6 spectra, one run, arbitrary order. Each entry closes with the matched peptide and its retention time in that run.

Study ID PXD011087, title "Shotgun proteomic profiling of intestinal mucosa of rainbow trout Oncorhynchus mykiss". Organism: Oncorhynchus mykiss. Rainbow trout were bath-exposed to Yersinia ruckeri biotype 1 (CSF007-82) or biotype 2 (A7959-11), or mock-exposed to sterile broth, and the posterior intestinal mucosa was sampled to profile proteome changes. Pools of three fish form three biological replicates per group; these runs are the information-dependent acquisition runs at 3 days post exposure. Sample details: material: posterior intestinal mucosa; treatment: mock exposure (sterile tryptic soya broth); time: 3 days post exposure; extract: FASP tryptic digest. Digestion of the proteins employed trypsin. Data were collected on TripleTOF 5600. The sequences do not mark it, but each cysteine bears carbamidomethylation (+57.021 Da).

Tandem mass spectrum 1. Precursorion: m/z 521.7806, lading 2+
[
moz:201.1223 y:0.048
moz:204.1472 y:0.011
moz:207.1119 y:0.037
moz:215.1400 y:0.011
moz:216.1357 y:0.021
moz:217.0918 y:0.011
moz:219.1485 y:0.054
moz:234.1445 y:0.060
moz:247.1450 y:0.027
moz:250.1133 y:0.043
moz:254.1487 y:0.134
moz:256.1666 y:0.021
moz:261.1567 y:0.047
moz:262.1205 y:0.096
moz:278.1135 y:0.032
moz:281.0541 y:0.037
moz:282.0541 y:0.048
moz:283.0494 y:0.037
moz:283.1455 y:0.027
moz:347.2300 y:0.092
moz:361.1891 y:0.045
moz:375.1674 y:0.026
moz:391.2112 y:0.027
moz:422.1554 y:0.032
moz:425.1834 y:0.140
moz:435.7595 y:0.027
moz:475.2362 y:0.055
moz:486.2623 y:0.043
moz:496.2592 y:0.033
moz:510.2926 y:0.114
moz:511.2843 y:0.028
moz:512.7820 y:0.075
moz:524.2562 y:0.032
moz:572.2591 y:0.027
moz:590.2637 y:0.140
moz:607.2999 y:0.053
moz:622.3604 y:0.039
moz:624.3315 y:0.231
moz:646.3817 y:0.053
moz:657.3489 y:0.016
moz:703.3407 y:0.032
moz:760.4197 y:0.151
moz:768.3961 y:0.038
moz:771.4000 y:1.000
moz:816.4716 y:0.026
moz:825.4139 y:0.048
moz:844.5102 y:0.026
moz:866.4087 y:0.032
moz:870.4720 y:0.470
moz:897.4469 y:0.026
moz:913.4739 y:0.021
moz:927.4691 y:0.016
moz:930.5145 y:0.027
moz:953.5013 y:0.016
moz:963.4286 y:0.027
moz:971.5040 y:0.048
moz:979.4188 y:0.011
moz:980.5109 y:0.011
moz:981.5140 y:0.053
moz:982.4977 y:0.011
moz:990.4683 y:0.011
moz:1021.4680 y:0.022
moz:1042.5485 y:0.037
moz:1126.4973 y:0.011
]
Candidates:
1) ATVFNYLSK, 99%
Peak assignments: y2 = 234.1445 | y3 = 347.2300 | y4 = 510.2926 | y5 = 624.3315 | y6 = 771.4000 | y7 = 870.4720 | y8 = 971.5040 | y8^2 = 486.2623 | y2-H2O = 216.1357 | y5-NH3 = 607.2999 | y8-H2O = 953.5013 | b3-H2O = 254.1487 | parent-H2O^2 = 512.7820 | parent = 1042.5485 | int TV = 201.1223 | int VF-CO = 219.1485 | int VF = 247.1450 | int FN = 262.1205 | int NY = 278.1135 | int VFN = 361.1891 | int FNY = 425.1834
Elution time: 55.0 minutes

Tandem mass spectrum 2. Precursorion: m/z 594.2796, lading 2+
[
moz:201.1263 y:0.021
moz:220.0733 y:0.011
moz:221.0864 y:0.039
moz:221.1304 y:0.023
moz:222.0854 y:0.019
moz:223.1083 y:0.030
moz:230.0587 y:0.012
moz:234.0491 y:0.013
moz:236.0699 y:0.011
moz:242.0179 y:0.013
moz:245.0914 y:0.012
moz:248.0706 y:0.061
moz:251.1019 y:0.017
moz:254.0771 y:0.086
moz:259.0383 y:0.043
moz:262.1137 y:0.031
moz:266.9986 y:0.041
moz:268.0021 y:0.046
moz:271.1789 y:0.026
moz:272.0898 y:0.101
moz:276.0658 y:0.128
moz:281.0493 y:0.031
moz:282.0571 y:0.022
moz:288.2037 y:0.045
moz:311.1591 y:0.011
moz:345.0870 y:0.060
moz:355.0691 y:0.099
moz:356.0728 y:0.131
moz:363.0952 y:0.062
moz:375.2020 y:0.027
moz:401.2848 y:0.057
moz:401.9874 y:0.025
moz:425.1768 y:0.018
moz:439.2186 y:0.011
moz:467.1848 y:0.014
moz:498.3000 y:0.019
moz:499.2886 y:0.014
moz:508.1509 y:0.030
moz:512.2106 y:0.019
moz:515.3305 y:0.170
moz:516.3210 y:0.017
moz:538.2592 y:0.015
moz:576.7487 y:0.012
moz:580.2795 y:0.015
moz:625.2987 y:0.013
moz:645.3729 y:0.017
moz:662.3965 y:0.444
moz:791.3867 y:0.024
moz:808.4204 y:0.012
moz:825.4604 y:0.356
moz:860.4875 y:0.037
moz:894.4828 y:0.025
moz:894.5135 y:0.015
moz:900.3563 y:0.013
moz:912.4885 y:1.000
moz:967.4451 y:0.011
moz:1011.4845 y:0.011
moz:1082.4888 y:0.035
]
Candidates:
1) DCSYFNLIR, 99%
Peak assignments: y2 = 288.2037 | y3 = 401.2848 | y4 = 515.3305 | y5 = 662.3965 | y6 = 825.4604 | y7 = 912.4885 | b2 = 276.0658 | b3 = 363.0952 | b7 = 900.3563 | y2-NH3 = 271.1789 | y4-NH3 = 498.3000 | y5-NH3 = 645.3729 | y6-NH3 = 808.4204 | y7-H2O = 894.4828 | b3-H2O = 345.0870 | b4-H2O = 508.1509 | a2 = 248.0706 | int SY-CO = 223.1083 | int SY = 251.1019 | int FNL = 375.2020 | int SYFN = 512.2106
Elution time: 64.1 minutes

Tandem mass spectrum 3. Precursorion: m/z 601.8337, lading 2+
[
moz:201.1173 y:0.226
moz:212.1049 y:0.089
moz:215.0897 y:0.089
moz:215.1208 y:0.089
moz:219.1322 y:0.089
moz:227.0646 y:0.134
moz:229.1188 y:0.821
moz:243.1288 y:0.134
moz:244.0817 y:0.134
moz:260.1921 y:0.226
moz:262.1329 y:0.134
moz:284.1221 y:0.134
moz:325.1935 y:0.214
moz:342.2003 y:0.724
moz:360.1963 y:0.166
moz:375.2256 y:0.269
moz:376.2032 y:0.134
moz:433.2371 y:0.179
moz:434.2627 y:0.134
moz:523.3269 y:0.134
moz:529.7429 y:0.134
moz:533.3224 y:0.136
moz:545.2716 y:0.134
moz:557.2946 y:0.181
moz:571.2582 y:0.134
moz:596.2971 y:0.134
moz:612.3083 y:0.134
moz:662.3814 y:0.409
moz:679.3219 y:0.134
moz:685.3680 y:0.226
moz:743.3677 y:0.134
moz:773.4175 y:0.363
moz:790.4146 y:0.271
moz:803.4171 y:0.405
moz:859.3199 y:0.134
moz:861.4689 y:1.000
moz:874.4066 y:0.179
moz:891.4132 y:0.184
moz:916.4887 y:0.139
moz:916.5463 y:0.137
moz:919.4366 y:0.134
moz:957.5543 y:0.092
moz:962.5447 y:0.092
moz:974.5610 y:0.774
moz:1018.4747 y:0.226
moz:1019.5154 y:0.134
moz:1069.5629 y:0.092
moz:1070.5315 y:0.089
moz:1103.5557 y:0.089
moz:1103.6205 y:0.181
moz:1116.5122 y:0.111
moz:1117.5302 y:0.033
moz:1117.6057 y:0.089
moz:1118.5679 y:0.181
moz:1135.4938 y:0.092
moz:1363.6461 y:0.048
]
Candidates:
1) VELAQEVSSLK, 99%
Peak assignments: y2 = 260.1921 | y4 = 434.2627 | y5 = 533.3224 | y6 = 662.3814 | y8 = 861.4689 | y9 = 974.5610 | b2 = 229.1188 | b3 = 342.2003 | y7-NH3 = 773.4175
Elution time: 50.9 minutes

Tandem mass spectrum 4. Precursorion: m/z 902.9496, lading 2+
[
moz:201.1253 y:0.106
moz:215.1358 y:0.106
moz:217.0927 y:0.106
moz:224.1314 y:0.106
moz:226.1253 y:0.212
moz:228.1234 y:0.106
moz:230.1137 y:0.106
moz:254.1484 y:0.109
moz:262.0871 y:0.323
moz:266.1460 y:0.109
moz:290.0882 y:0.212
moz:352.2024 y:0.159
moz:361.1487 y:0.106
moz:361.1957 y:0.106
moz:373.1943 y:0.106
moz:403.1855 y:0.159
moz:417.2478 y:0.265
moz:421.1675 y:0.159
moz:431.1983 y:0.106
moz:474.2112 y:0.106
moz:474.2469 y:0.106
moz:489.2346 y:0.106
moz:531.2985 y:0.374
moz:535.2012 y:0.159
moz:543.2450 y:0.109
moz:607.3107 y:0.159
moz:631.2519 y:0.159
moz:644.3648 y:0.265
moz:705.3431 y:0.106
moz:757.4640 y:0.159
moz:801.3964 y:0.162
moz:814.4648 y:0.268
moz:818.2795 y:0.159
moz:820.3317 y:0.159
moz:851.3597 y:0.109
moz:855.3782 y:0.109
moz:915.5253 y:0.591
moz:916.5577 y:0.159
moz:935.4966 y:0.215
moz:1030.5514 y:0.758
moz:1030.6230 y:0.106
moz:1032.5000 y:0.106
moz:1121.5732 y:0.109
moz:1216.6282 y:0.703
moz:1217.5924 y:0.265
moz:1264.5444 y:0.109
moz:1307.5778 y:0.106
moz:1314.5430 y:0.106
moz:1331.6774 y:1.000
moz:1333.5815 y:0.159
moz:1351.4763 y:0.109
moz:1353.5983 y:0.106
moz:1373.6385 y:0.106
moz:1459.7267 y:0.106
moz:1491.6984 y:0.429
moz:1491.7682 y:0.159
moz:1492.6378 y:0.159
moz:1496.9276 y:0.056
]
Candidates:
1) VITCDWDTGLLNIER, 99%
Peak assignments: y3 = 417.2478 | y4 = 531.2985 | y5 = 644.3648 | y6 = 757.4640 | y7 = 814.4648 | y8 = 915.5253 | y9 = 1030.5514 | y10 = 1216.6282 | y11 = 1331.6774 | y12 = 1491.6984 | b4 = 474.2469 | int TC = 262.0871
Elution time: 72.0 minutes

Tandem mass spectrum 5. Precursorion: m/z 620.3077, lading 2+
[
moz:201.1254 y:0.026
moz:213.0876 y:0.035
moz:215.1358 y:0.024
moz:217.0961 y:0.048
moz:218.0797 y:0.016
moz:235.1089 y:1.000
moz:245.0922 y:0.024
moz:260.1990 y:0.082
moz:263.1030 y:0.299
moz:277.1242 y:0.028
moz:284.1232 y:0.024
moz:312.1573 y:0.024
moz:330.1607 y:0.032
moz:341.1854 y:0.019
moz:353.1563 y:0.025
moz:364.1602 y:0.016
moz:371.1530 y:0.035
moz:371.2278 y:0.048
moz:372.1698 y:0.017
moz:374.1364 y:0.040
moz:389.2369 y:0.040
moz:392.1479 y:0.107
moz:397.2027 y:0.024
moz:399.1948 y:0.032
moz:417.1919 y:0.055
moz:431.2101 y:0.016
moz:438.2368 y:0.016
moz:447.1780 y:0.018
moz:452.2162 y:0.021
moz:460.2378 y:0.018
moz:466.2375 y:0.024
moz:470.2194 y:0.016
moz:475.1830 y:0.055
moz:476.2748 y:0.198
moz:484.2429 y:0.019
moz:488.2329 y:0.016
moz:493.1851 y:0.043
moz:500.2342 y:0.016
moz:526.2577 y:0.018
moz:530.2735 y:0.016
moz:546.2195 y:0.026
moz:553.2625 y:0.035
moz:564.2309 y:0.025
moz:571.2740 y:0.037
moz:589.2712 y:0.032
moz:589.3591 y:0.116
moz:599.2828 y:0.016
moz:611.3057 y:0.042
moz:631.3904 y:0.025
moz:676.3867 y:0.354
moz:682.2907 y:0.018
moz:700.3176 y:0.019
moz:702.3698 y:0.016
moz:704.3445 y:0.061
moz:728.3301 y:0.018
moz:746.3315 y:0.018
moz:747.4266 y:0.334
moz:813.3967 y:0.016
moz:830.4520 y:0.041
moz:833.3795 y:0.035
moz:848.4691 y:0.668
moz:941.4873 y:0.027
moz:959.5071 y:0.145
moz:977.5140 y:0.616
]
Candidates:
1) DFETASLSEIK, 99%
Peak assignments: y2 = 260.1990 | y3 = 389.2369 | y4 = 476.2748 | y5 = 589.3591 | y6 = 676.3867 | y7 = 747.4266 | y8 = 848.4691 | y9 = 977.5140 | b2 = 263.1030 | b3 = 392.1479 | b4 = 493.1851 | b5 = 564.2309 | y3-H2O = 371.2278 | y8-H2O = 830.4520 | y9-H2O = 959.5071 | b2-H2O = 245.0922 | b3-H2O = 374.1364 | b4-H2O = 475.1830 | b5-H2O = 546.2195 | b7-H2O = 746.3315 | b8-H2O = 833.3795 | a2 = 235.1089 | parent-H2O^2 = 611.3057 | int SL = 201.1254
Elution time: 54.5 minutes

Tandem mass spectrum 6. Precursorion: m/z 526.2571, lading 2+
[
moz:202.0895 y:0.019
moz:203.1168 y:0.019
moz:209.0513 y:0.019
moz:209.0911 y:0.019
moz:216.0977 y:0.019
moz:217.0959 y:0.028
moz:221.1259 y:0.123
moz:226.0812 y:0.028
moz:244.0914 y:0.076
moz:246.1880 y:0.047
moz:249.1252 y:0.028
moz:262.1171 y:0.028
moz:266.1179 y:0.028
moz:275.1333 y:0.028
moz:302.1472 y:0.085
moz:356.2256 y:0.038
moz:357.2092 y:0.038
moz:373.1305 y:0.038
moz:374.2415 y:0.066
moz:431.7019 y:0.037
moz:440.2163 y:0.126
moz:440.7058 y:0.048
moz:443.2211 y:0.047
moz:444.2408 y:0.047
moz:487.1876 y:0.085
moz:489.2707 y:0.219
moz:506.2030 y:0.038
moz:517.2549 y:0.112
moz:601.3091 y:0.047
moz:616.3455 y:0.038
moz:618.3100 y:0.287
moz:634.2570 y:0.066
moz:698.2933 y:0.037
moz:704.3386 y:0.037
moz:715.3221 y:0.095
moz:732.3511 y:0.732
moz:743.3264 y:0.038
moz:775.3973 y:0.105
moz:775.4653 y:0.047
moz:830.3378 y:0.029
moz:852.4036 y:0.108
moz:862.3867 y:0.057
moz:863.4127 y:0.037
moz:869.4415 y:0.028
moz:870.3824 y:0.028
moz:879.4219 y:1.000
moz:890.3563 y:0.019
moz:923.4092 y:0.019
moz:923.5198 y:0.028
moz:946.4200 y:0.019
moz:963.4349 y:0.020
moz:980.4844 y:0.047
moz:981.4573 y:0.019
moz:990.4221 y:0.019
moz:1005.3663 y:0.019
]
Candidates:
1) ATFNEDQVK, 99%
Peak assignments: y3 = 374.2415 | y4 = 489.2707 | y5 = 618.3100 | y6 = 732.3511 | y7 = 879.4219 | y7^2 = 440.2163 | y8 = 980.4844 | y3-NH3 = 357.2092 | y6-NH3 = 715.3221 | y7-NH3 = 862.3867 | y7-NH3^2 = 431.7019 | y8-NH3 = 963.4349 | b3-H2O = 302.1472 | parent-H2O^2 = 517.2549 | int TF = 249.1252
Elution time: 27.3 minutes